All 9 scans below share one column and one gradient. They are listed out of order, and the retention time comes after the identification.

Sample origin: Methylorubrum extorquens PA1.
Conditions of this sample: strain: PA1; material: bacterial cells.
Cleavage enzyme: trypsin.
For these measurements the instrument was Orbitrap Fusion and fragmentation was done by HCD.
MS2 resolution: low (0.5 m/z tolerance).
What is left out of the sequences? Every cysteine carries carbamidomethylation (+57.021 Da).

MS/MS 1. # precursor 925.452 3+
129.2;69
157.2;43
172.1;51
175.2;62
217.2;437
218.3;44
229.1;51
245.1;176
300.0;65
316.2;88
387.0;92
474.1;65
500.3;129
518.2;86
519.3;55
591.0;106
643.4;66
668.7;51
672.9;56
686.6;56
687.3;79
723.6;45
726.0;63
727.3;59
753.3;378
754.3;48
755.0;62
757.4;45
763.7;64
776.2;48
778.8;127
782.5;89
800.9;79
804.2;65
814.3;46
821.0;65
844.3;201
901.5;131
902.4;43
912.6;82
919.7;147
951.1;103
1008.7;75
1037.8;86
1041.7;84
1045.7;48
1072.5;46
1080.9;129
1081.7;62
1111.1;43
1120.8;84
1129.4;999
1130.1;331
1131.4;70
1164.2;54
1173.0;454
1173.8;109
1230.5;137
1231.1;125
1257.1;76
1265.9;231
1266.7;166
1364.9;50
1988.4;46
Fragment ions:
mz,ion
175.2,y1 +R
500.3,y4 +PVE
727.3,y6 +KV
912.6,y9 +GGA
1041.7,y10 +E
686.6,y13++ +SKD
778.8,y15++ +LA
901.5,y17++ +DM
951.1,y18++ +V
1008.7,y19++ +D
672.9,y19+++
1080.9,y21++ +SG
1129.4,y22++ +P
753.3,y22+++
1173.0,y23++ +S
782.5,y23+++
1230.5,y24++ +D
1265.9,y25++ +A
245.1,b2 +ML
316.2,b3 +A
518.2,b5 +DS
157.2,y1-H2O
800.9,b16-H2O++
217.2,a2
844.3,y16++ or y25+++
919.7,prec-H2O+++
Peptide: MLADSPSGDVDMLASKDEGGAKVPVER
How sure: very strong, 99%
Next best: none close
RT (min): 55.0

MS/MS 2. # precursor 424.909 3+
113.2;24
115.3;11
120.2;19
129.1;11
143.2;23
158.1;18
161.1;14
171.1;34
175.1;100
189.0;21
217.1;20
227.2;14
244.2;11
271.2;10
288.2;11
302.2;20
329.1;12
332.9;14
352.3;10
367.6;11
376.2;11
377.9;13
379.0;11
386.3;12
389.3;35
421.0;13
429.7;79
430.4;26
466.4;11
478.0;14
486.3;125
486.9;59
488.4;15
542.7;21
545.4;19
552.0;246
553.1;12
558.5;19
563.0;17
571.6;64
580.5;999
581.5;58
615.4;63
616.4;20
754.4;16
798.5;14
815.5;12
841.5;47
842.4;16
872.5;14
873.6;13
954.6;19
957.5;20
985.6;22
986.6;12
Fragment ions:
mz,ion
175.1,y1 +R
389.3,y3 +TI
615.4,y5 +PE
429.7,y7++ +SR
486.3,y8++ +L
552.0,y9++ +M
580.5,y10++ +G
171.1,b2 +IG
985.6,b9
841.5,y7-NH3
143.2,a2
616.4,y5 isotope
842.4,y7-NH3 isotope
986.6,b9 isotope
Peptide: IGMLSRPETIR
How sure: very strong, 99%
Next best: none close
RT (min): 37.4

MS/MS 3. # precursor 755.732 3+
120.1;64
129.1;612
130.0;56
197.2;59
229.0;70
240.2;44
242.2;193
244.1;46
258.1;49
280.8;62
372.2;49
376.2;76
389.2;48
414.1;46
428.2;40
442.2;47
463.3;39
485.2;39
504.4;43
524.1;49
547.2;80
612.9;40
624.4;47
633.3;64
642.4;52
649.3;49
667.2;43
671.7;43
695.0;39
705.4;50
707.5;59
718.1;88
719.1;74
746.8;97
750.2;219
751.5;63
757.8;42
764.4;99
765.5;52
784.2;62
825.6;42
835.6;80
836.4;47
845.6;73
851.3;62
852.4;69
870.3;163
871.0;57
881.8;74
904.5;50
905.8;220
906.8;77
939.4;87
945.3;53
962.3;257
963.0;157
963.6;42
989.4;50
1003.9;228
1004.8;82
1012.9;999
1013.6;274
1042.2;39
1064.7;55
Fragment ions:
mz,ion
389.2,y3 +LEK
504.4,y4 +D
764.4,y6 +PY
851.3,y7 +S
870.3,y15++
905.8,y16++ +A
962.3,y17++ +L
1012.9,y18++ +T
718.1,y19+++ +K
242.2,b2 +IK
642.4,b12++
751.5,b14++ +MS
939.4,b17++ +PYD
129.1,y1-H2O
258.1,y2-H2O
372.2,y3-NH3
649.3,y5-H2O
1003.9,y18-H2O++ or y18-NH3++
765.5,y6 isotope
Peptide: IKTLAGDRVTVEMSPYDLEK
How sure: very strong, 99%
Next best: none close
RT (min): 55.7

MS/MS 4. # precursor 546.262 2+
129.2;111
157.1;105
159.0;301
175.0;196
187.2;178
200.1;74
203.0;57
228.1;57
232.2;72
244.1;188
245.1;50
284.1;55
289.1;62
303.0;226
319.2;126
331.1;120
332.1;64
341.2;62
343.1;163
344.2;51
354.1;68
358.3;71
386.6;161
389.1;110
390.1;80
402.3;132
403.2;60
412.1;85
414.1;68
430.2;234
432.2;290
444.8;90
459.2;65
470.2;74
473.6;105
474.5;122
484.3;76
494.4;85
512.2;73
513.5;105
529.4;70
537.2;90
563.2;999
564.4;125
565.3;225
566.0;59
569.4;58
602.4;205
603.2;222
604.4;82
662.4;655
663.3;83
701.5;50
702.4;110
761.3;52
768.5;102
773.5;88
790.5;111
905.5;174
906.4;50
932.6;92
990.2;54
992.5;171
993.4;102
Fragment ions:
mz,ion
175.0,y1 +R
232.2,y2 +G
303.0,y3 +A
432.2,y4 +E
563.2,y5 +M
662.4,y6 +V
790.5,y7 +Q
905.5,y8 +D
992.5,y9 +S
187.2,b2 +VS
430.2,b4 +DQ
529.4,b5 +V
157.1,y1-H2O
414.1,y4-H2O
284.1,b3-H2O
412.1,b4-H2O
512.2,b5-NH3
159.0,a2
402.3,a4
761.3,a7
537.2,prec-H2O++
564.4,y5 isotope
663.3,y6 isotope
906.4,y8 isotope
993.4,y9 isotope
Peptide: VSDQVMEAGR
How sure: very strong, 99%
Next best: none close
RT (min): 24.8

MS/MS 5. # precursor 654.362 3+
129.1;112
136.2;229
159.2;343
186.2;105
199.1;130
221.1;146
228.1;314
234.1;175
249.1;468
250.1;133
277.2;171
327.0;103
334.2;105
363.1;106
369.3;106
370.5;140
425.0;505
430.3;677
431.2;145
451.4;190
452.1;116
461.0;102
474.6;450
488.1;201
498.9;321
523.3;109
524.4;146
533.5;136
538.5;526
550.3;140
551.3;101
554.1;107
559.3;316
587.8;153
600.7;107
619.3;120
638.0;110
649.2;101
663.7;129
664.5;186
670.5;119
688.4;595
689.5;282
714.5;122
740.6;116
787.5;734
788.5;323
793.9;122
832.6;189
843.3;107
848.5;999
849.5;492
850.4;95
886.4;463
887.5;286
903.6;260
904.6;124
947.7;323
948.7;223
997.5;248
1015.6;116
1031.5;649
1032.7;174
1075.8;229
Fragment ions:
mz,ion
234.1,y2 +SK
430.3,y4 +PV
559.3,y5 +E
688.4,y6 +E
787.5,y7 +V
886.4,y8 +V
199.1,b2 +VV
451.4,b4 +DH
550.3,b5 +V
848.5,b8 +LGQ
425.0,b8++
947.7,b9 +V
474.6,b9++
538.5,b10++ +Q
587.8,b11++ +V
129.1,y1-H2O
997.5,y9-NH3
431.2,y4 isotope
689.5,y6 isotope
788.5,y7 isotope
849.5,b8 isotope
887.5,y8 isotope
948.7,b9 isotope
Peptide: VVDHVLGQVQVVEEPVSK
How sure: very strong, 99%
Next best: none close
RT (min): 53.3

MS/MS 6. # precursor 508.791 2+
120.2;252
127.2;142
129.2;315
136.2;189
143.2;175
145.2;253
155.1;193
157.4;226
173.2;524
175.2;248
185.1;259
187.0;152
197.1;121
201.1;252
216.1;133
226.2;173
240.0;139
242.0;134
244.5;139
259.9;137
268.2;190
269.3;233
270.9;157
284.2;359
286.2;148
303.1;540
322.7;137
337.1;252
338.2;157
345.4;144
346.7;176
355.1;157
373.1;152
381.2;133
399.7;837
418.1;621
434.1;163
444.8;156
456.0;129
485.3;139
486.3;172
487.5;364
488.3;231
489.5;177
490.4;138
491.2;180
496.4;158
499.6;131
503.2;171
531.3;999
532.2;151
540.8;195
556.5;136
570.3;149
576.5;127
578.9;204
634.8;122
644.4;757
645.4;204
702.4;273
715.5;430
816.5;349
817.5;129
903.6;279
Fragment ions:
mz,ion
175.2,y1 +R
303.1,y3 +AG
418.1,y4 +D
531.3,y5 +L
644.4,y6 +L
322.7,y6++
715.5,y7 +A
816.5,y8 +T
903.6,y9 +S
201.1,b2 +LS
373.1,b4 +TA
486.3,b5 +L
286.2,y3-NH3
284.2,b3-H2O
173.2,a2
532.2,y5 isotope
645.4,y6 isotope
817.5,y8 isotope
Peptide: LSTALLDAGR
How sure: very strong, 99%
Next best: none close
RT (min): 48.7

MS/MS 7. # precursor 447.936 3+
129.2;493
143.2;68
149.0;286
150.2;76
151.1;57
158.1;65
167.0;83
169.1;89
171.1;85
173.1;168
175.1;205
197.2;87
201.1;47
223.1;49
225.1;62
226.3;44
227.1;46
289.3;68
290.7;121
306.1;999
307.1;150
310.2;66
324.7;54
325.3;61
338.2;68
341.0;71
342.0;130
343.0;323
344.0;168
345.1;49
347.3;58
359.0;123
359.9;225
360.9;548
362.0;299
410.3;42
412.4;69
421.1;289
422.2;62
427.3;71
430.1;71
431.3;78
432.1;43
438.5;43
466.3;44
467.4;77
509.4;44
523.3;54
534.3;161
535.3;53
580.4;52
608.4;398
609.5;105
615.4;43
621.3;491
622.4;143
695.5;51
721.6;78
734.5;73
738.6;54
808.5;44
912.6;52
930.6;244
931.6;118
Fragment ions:
mz,ion
175.1,y1 +R
306.1,y2 +M
421.1,y3 +D
534.3,y4 +L
621.3,y5 +S
734.5,y6 +L
930.6,y8 +PV
171.1,b2 +LG
412.4,b4 +LK
509.4,b5 +P
608.4,b6 +V
721.6,b7 +L
360.9,b7++
808.5,b8 +S
422.2,y3 isotope
535.3,y4 isotope
609.5,b6 isotope
622.4,y5 isotope
931.6,y8 isotope
Peptide: LGLKPVLSLDMR
How sure: very strong, 99%
Next best: none close
RT (min): 64.5

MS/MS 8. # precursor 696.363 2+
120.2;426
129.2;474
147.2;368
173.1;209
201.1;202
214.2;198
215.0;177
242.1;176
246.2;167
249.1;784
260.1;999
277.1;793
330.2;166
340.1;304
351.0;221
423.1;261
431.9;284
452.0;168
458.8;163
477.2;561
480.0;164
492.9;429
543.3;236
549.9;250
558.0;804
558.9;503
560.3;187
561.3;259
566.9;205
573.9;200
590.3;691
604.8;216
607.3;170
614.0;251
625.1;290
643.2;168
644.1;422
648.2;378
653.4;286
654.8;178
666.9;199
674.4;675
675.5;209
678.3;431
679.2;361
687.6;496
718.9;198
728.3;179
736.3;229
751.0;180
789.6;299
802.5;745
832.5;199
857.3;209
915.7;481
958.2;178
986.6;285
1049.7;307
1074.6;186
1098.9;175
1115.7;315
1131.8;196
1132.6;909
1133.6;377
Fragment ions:
mz,ion
147.2,y1 +K
260.1,y2 +L
560.3,y6
674.4,y7 +N
802.5,y8 +K
915.7,y9 +L
986.6,y10 +A
1115.7,y11 +E
277.1,b2 +FE
477.2,b4 +EA
590.3,b5 +L
832.5,b7 +KN
1132.6,b11
566.9,b11++
129.2,y1-H2O
543.3,y6-NH3
249.1,a2
687.6,prec-H2O++
675.5,y7 isotope
1133.6,b11 isotope
Peptide: FEEALKNGAGDLK
How sure: very strong, 99%
Next best: none close
RT (min): 33.2

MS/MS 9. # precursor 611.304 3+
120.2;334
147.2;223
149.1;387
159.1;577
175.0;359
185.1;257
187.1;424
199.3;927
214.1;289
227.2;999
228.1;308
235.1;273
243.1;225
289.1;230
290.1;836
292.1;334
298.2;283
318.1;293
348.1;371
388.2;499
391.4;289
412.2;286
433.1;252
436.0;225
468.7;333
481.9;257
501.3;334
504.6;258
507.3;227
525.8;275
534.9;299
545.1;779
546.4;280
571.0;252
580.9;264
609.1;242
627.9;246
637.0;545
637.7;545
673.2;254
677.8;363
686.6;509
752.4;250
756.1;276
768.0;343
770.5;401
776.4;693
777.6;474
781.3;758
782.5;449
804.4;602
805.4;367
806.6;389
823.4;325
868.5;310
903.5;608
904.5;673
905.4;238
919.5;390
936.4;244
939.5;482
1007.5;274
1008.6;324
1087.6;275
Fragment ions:
mz,ion
175.0,y1 +R
290.1,y2 +D
781.3,y7
391.4,y7++
868.5,y8 +S
939.5,y9 +A
534.9,y10++ +E
637.0,y12++ +GF
686.6,y13++ +V
768.0,y14++ +Y
227.2,b2 +IL
298.2,b3 +A
627.9,y12-H2O++
199.3,a2
120.2,imm F
Peptide: ILAYVGFEASPHEGADR
How sure: very strong, 99%
Next best: none close
RT (min): 53.9